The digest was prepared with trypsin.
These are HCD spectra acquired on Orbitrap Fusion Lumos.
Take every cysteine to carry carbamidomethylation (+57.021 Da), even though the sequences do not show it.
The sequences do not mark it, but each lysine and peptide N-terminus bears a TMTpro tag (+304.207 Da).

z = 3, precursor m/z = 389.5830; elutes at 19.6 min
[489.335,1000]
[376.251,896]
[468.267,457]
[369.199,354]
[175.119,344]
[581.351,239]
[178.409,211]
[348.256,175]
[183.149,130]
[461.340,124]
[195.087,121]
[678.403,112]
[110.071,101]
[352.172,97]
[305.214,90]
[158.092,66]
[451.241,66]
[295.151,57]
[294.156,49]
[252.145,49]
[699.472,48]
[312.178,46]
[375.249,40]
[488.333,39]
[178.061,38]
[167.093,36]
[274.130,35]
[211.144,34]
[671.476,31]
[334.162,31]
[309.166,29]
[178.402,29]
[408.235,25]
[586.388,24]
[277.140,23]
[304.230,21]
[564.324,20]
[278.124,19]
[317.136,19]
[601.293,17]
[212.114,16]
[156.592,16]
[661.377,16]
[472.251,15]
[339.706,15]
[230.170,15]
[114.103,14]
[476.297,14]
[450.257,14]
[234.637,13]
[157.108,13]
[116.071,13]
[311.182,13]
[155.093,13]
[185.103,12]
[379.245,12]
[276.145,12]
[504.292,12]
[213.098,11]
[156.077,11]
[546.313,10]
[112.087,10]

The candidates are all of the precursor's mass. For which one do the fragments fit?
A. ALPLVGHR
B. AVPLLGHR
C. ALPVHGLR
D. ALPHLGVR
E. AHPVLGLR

A, sequence ALPLVGHR. The b and y ions that match come to 14 for A, 6 for B, 7 for C, 7 for D and 2 for E.

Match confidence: 0.99
Assignments: 175.119 is y1 +R, 312.178 is y2 +H, 156.592 is y2++, 369.199 is y3 +G, 185.103 is y3++, 468.267 is y4 +V, 234.637 is y4++, 581.351 is y5 +L, 678.403 is y6 +P, 339.706 is y6++, 376.251 is b1 +A, 489.335 is b2 +L, 586.388 is b3 +P, 699.472 is b4 +L, 157.108 is y1-H2O, 158.092 is y1-NH3, 295.151 is y2-NH3, 352.172 is y3-NH3, 450.257 is y4-H2O, 451.241 is y4-NH3, 564.324 is y5-NH3, 661.377 is y6-NH3, 348.256 is a1, 461.340 is a2, 671.476 is a4, 167.093 is internal GH-CO, 183.149 is internal LP-CO, 195.087 is internal GH, 211.144 is internal LP, 294.156 is internal VGH, 504.292 is internal PLVGH, 110.071 is immonium H, 112.087 is immonium R-NH3, 305.214 is cleaved tag